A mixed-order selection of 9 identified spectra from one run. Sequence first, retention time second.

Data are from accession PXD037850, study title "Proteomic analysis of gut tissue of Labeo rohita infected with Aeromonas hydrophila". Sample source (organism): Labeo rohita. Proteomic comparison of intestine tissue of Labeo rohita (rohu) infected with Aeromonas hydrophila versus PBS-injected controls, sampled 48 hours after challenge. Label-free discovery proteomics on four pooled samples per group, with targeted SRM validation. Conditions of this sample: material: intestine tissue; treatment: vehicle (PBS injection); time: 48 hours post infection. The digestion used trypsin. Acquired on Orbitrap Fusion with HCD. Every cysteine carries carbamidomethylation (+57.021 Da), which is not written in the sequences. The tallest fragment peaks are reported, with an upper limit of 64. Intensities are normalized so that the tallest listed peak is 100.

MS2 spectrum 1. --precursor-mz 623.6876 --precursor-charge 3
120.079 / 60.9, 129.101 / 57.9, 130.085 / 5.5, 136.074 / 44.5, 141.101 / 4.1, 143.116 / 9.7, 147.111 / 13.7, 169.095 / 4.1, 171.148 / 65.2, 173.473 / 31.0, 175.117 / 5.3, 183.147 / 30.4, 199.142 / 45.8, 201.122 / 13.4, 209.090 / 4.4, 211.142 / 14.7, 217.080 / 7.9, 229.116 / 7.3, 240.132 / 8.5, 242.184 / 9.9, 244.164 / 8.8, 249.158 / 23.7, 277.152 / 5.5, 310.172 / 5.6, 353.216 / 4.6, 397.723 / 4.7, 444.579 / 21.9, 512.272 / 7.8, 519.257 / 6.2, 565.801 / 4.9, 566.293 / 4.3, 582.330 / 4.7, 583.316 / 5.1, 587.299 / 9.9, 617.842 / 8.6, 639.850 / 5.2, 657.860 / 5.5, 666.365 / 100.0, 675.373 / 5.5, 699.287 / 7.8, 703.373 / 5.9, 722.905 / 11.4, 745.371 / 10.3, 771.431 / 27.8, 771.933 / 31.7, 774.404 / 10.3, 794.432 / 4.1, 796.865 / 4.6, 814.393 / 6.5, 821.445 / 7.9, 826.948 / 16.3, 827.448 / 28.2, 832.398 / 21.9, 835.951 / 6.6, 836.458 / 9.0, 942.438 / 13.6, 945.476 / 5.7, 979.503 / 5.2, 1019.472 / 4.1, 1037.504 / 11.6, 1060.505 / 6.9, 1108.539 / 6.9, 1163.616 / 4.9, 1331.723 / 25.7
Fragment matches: y1 +K at 147.111, y2 +Y at 310.172, y4 +TT at 512.272, y8 at 979.503, y11++ +AAL at 617.842, y12 +P at 1331.723, y12++ at 666.365, y13++ +L at 722.905, y14++ +P at 771.431, y15++ +E at 835.951, b2 +VV at 199.142, y1-H2O at 129.101, y1-NH3 at 130.085, y15-H2O++ at 826.948, y15-NH3++ at 827.448, b15-NH3++ at 771.933, a2 at 171.148, int. PA-CO at 141.101, int. PA at 169.095, int. PL-CO at 183.147, int. VE-CO at 201.122, int. PL at 211.142, int. DT at 217.080, int. VE at 229.116, int. PAA at 240.132, int. LPAA at 353.216, Y immonium at 136.074, y15++ isotope at 836.458
Possible identities:
1. VVEPLPAALVRPDTTYK, probability 99%
RT: 65.7 min

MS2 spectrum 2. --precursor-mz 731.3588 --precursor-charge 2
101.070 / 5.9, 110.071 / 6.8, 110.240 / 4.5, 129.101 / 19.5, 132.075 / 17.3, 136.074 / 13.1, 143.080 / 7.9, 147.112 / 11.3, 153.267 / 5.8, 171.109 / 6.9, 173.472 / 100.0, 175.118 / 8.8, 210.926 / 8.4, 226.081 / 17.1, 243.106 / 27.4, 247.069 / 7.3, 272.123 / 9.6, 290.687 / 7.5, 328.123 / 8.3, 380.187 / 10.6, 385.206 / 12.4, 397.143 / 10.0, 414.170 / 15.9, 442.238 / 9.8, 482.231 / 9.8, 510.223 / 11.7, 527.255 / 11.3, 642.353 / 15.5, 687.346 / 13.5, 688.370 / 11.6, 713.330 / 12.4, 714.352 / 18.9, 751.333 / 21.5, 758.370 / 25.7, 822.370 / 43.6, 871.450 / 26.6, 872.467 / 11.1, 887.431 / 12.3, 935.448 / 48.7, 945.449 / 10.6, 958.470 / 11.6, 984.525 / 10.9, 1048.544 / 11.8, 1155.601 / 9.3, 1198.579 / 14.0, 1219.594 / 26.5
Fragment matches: y1 +R at 175.118, y6 at 751.333, y7 +A at 822.370, y8 +I at 935.448, y9 +I at 1048.544, y11 +GN at 1219.594, b2 +NQ at 243.106, b4 +GN at 414.170, b5 +I at 527.255, y7-CH4SO at 758.370, y8-CH4SO at 871.450, y11-CH4SO at 1155.601, b2-NH3 at 226.081, b4-NH3 at 397.143, b5-NH3 at 510.223, Q immonium at 101.070
Possible identities:
1. NQGNIIANVDM(+15.99)TR, probability 99%
RT: 48.3 min

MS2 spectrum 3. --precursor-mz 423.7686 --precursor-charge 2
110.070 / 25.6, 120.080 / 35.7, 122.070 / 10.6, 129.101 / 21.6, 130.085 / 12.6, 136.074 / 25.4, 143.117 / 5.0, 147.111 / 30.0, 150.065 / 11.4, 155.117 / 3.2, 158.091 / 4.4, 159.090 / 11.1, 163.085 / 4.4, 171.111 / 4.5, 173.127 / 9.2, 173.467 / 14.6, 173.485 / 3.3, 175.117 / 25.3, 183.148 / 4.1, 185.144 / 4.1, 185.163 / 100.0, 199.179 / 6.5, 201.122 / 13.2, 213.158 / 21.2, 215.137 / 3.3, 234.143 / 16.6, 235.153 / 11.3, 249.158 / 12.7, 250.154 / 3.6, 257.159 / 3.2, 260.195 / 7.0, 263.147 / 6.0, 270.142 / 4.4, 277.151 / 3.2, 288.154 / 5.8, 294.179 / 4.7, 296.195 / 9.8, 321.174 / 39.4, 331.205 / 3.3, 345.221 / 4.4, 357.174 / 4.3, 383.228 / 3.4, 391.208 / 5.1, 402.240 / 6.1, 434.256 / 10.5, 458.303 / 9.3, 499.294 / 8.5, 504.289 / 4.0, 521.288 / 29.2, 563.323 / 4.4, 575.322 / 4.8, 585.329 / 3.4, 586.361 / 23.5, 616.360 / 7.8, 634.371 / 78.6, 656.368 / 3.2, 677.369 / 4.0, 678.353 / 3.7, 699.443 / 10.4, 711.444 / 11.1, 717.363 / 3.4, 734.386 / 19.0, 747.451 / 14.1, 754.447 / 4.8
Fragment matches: y1 +K at 147.111, y2 +S at 234.143, y3 +S at 321.174, y4 +I at 434.256, y5 +S at 521.288, y6 +L at 634.371, y7 +I at 747.451, b2 +VI at 213.158, y1-H2O at 129.101, y1-NH3 at 130.085, y6-H2O at 616.360, a2 at 185.163, int. LS-CO at 173.127, int. LS at 201.122, int. SIS-H2O at 270.142, int. SIS at 288.154
Possible identities:
1. VILSISSK, probability 99%
RT: 46.8 min

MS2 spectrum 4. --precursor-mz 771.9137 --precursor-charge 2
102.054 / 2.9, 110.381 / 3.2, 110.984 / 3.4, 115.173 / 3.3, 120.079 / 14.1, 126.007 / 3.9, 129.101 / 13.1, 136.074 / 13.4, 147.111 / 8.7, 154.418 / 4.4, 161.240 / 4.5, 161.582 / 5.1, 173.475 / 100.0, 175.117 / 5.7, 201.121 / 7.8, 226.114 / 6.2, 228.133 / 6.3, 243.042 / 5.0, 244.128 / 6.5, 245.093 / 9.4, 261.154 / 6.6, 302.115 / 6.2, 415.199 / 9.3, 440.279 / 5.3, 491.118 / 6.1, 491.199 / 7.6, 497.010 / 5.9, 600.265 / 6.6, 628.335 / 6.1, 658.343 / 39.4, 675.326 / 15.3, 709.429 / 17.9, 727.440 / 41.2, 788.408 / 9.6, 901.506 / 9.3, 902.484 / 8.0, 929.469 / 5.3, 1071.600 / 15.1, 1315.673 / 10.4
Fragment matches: y1 +K at 147.111, y2 +N at 261.154, y4 +DD at 491.199, y6 +AL at 675.326, y7 +I at 788.408, y8 +L at 901.506, y10 +GL at 1071.600, y12 +PM(+15.99) at 1315.673, y12++ at 658.343, b2 +LN at 228.133, y1-H2O at 129.101, y2-NH3 at 244.128, int. PM(+15.99)G at 302.115, int. PM(+15.99)GL at 415.199
Possible identities:
1. LNPM(+15.99)GLLIALDDNK, probability 99%
RT: 85.8 min

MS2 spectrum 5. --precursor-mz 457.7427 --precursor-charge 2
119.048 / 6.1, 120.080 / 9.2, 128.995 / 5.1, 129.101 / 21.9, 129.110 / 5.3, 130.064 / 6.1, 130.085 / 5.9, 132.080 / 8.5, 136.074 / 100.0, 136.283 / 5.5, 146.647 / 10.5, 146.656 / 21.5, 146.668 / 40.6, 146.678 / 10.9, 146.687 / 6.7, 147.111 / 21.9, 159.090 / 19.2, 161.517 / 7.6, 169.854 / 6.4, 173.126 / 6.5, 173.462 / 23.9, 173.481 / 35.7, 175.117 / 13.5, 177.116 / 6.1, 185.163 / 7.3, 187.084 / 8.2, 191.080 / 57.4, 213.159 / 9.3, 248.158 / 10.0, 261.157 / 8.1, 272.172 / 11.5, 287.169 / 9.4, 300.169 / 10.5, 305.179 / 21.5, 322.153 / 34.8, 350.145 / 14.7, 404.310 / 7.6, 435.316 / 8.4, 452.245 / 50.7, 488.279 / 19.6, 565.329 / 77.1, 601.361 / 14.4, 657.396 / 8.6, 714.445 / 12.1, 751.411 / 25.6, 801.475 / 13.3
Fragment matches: y1 +K at 147.111, y2 +T at 248.158, y3 +G at 305.179, y4 +F at 452.245, y5 +I at 565.329, y6 +W at 751.411, b2 +YW at 350.145, y1-H2O at 129.101, y1-NH3 at 130.085, y3-H2O at 287.169, a2 at 322.153, int. IF at 261.157, int. WI-CO at 272.172, int. WI at 300.169, F immonium at 120.080, Y immonium at 136.074, W immonium at 159.090
Possible identities:
1. YWIFGTK, probability 99%
RT: 73.3 min

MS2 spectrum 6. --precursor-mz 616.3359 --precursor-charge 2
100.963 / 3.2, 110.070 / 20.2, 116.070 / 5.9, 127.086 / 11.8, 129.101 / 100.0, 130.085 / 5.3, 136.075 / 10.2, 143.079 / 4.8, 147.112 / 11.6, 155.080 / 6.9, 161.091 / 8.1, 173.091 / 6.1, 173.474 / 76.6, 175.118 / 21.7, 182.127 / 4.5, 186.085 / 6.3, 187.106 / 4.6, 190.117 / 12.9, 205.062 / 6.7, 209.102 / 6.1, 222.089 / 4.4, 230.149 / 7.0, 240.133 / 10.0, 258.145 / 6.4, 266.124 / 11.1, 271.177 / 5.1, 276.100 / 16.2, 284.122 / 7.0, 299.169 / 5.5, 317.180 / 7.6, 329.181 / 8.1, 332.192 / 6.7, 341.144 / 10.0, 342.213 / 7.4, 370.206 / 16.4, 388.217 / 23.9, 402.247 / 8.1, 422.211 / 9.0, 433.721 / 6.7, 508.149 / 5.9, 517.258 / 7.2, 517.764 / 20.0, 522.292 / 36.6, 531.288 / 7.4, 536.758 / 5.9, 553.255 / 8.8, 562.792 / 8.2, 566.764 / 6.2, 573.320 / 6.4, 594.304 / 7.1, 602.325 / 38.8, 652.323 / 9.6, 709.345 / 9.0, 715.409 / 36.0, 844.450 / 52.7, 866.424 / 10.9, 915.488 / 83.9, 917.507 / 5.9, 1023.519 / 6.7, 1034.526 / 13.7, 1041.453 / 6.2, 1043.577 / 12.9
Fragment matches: y1 +R at 175.118, y3 +LN at 402.247, y4 +E at 531.288, y5 +A at 602.325, y6 +I at 715.409, y7 +E at 844.450, y8 +A at 915.488, y9 +K at 1043.577, y9++ at 522.292, b3 +STK at 317.180, b4 +A at 388.217, b5 +E at 517.258, b3-H2O at 299.169, b4-H2O at 370.206, a2 at 161.091, int. TK at 230.149, int. KAE at 329.181
Possible identities:
1. STKAEIAELNR, probability 99%
RT: 32.0 min

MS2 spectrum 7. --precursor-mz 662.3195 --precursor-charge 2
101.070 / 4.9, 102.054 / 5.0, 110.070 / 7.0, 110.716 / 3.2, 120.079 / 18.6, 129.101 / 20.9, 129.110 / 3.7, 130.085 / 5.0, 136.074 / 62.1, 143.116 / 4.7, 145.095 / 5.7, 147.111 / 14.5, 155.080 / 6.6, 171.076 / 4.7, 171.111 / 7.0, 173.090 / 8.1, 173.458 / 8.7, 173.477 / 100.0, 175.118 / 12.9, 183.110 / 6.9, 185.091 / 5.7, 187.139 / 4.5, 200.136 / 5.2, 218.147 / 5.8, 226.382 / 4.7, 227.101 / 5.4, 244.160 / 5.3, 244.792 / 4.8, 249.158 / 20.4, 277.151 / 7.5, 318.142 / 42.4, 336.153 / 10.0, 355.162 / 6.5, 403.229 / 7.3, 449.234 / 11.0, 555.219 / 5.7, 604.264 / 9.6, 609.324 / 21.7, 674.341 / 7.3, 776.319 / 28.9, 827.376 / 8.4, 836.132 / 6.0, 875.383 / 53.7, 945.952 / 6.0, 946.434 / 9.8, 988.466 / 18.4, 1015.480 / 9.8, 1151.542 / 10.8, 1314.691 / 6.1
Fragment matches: y1 +K at 147.111, y2 +A at 218.147, y5 +PEC at 604.264, y7 +DG at 776.319, y8 +V at 875.383, y9 +I at 988.466, b2 +AT at 173.090, b3 +Y at 336.153, b4 +I at 449.234, b9 at 946.434, y1-H2O at 129.101, y1-NH3 at 130.085, y2-H2O at 200.136, b2-H2O at 155.080, b3-H2O at 318.142, a2 at 145.095, int. PE at 227.101, int. YI-CO at 249.158, int. YI at 277.151, E immonium at 102.054, Y immonium at 136.074
Possible identities:
1. ATYIVDGPECAK, probability 99%
RT: 46.2 min

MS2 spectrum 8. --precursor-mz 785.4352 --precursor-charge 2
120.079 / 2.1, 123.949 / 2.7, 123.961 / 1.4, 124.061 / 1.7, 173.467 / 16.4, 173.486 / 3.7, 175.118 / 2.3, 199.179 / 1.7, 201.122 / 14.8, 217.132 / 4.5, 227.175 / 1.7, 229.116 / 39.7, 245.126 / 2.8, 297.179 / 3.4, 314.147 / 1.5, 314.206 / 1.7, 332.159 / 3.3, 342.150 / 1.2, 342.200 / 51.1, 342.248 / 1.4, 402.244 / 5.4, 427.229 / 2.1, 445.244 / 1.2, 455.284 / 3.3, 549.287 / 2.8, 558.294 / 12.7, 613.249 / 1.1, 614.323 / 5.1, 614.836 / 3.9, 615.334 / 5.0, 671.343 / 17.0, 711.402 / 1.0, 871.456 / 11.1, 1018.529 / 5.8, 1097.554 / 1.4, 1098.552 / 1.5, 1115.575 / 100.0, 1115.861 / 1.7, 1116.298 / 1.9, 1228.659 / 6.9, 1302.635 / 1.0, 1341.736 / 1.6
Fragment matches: y1 +R at 175.118, y3 +QV at 402.244, y5 +PD at 614.323, y6 +G at 671.343, y8 +SL at 871.456, y9 +F at 1018.529, y10 +P at 1115.575, y10++ at 558.294, y11 +L at 1228.659, y11++ at 614.836, y12 +L at 1341.736, b2 +DL at 229.116, b3 +L at 342.200, b4 +L at 455.284, y8-H2O++ at 427.229, y10-NH3 at 1098.552, y10-H2O++ at 549.287, a2 at 201.122, a3 at 314.206, int. LL-CO at 199.179, int. PF-CO at 217.132, int. LL at 227.175, int. PF at 245.126, int. PFS-H2O at 314.147, int. PFS at 332.159, int. LPFS at 445.244, F immonium at 120.079, y11++ isotope at 615.334
Possible identities:
1. DLLLPFSLGPDQVR, probability 99%
RT: 98.0 min

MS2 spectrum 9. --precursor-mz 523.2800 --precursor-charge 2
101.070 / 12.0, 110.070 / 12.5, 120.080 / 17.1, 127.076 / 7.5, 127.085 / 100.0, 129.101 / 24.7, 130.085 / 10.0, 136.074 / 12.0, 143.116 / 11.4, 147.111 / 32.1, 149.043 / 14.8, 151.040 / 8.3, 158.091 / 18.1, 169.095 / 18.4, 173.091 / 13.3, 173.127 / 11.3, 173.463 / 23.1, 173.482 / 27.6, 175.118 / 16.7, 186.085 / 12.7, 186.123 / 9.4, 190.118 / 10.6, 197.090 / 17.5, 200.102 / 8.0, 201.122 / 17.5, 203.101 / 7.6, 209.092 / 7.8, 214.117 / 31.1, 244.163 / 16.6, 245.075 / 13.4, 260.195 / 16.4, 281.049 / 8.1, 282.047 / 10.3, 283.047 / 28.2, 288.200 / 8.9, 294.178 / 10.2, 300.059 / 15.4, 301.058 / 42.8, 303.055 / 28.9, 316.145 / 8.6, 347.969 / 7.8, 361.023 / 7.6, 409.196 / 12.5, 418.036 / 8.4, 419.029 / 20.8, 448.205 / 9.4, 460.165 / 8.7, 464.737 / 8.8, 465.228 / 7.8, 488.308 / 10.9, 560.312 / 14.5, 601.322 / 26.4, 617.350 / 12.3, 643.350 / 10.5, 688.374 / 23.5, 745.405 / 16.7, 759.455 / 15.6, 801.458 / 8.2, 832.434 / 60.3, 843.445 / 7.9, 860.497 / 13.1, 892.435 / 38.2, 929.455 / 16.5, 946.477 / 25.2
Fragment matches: y1 +K at 147.111, y2 +L at 260.195, y4 +DI at 488.308, y5 +E at 617.350, y7 +GA at 745.405, y8 +S at 832.434, y9 +N at 946.477, b2 +VN at 214.117, y1-H2O at 129.101, y1-NH3 at 130.085, y9-NH3 at 929.455, y9-H2O++ at 464.737, y9-NH3++ at 465.228, b2-NH3 at 197.090, a2 at 186.123
Possible identities:
1. VNSGAEDILK, probability 99%
RT: 42.6 min